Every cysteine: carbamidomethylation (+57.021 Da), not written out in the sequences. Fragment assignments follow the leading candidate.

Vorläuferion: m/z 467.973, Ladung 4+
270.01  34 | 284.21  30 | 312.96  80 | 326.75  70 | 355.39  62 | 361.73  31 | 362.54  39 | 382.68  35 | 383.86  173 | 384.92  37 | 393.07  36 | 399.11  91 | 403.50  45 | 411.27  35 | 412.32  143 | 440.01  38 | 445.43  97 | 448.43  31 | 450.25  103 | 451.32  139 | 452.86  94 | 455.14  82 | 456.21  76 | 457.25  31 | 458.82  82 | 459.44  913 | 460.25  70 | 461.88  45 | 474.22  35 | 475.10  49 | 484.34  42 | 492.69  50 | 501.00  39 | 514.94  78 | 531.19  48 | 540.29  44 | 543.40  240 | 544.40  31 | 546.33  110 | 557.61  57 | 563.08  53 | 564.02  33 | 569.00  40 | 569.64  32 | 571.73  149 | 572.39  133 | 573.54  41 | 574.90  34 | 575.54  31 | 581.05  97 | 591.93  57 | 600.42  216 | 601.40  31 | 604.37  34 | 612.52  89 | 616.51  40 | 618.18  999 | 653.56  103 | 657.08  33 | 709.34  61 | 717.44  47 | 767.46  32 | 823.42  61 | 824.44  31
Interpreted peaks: {"284.21": "y2", "399.11": "y3", "546.33": "y4", "709.34": "y5", "823.42": "y6", "543.40": "y8++", "600.42": "y9++", "452.86": "y7-H2O++", "571.73": "b9-H2O++", "412.32": "y6++ or b3-NH3", "581.05": "b9++ or y13+++", "824.44": "y6 isotope"}
Candidate: QYHQLNYVNYFDHK (99%)
Modifications: none; Monoisotopic mass: 1867.8642 Da; Intensity explained: 22%; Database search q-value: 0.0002; From protein: Uncharacterized protein (NWMN_0526, A0A0H3K768); Position in protein: 118-131; Protein's organism: Staphylococcus aureus

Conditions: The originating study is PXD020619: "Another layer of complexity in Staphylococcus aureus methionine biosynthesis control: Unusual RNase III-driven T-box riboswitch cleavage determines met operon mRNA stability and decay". Source species: Staphylococcus aureus subsp. aureus str. Newman. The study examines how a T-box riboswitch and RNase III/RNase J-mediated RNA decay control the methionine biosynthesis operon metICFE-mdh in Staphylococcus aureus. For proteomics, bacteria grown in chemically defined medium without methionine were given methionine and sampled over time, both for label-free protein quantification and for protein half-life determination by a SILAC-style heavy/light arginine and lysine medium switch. Sample conditions: strain: Newman; material: cells; medium: chemically defined medium without methionine; treatment: methionine addition after methionine deprivation; dose: 10 mM methionine; time: 60 min after methionine addition; method: Orbitrap Elite, label-free. Proteins were digested with trypsin. The experiment used CID for fragmentation. Fragment tolerance: 0.5 m/z.